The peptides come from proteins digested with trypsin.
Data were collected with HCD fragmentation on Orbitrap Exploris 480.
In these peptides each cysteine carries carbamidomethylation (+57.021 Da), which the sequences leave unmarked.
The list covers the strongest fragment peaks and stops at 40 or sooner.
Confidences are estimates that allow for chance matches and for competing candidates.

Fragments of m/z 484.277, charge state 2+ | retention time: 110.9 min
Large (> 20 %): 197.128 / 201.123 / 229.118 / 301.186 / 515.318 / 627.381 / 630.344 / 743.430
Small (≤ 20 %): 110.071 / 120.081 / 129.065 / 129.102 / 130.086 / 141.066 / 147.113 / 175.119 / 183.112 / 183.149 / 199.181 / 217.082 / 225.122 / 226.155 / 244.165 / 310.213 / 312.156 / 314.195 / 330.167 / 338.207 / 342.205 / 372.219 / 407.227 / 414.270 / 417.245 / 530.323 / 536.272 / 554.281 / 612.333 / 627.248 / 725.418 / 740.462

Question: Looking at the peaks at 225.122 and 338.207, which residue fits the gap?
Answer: The residue mass of leucine or isoleucine (L/I) is 113.084, which matches the gap of 113.085.

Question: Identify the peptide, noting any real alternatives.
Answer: [Gln->pyro-Glu]-QLLDTLGPK 99%

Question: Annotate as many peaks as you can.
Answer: 129.102 is y_1-18 | 130.086 is y_1-17 | 147.113 is y_1 | 197.128 is a_2 | 201.123 is internal LD-28 | 217.082 is internal DT | 225.122 is b_2 | 226.155 is y_2-18 | 229.118 is internal LD | 244.165 is y_2 | 301.186 is y_3 | 310.213 is a_3 | 312.156 is internal LDT-18 | 330.167 is internal LDT | 338.207 is b_3 | 342.205 is internal LLD | 372.219 is y_7^2 | 414.270 is y_4 | 515.318 is y_5 | 536.272 is b_5-18 | 554.281 is b_5 | 612.333 is y_6-18 | 630.344 is y_6 | 725.418 is y_7-18 | 743.430 is y_7

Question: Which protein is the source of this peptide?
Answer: Pyruvate carboxylase (RL4638, Q1MAB7, Rhizobium johnstonii), residues 520 to 528 (shared; other genes: 10).

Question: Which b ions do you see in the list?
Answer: b2, b3 and b5.